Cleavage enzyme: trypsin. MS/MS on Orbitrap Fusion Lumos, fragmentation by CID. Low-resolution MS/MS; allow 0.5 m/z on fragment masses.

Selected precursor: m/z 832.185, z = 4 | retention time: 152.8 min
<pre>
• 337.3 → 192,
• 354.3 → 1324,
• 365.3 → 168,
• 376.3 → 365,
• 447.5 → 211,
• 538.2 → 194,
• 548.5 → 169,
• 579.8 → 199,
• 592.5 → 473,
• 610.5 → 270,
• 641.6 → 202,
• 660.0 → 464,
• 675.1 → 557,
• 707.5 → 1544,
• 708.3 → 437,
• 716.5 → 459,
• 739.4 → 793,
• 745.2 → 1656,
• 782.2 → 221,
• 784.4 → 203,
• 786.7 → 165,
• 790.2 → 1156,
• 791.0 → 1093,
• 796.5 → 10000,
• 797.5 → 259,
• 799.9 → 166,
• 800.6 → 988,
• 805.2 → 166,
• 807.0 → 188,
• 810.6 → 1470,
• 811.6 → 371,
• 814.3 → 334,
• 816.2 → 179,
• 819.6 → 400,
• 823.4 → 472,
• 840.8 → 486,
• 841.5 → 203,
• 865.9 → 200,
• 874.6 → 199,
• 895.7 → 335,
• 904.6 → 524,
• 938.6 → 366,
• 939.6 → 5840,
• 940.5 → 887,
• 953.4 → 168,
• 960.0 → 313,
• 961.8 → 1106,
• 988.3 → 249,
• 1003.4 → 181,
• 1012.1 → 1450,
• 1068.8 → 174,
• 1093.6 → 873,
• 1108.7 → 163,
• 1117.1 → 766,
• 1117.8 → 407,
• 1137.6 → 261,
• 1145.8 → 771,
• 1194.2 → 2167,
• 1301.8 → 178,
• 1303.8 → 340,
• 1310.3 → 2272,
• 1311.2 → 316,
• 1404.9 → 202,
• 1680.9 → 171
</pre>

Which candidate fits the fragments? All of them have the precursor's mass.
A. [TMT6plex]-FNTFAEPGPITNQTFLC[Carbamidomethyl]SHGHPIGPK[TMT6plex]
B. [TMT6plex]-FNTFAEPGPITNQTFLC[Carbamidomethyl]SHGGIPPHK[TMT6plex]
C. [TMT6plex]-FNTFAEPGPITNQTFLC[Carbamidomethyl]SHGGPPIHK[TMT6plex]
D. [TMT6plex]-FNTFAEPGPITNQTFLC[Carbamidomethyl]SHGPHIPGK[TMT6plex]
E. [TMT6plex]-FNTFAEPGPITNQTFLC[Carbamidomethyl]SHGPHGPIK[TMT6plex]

Option B: [TMT6plex]-FNTFAEPGPITNQTFLC[Carbamidomethyl]SHGGIPPHK[TMT6plex]. Per candidate, the matched b and y ions number 24 for A, 28 for B, 25 for C, 24 for D and 24 for E.

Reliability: 0.99
Peak identities:
354.3  y4 2+
376.3  y1
610.5  y3
660.0  y10 2+
675.1  y16 3+
707.5  y4
708.3  y4 isotope
716.5  y11 2+
739.4  b4
745.2  y18 3+
790.2  y12 2+
796.5  y20 3+
810.6  b5
811.6  b5 isotope
840.8  y13 2+
895.7  y14-H2O 2+
904.6  y14 2+
939.6  b6
940.5  b6 isotope
961.8  y15 2+
1012.1  y16 2+
1093.6  b8
1117.1  y18 2+
1145.8  y19 2+
1194.2  y20 2+
1303.8  b10
1310.3  b22 2+
1404.9  b11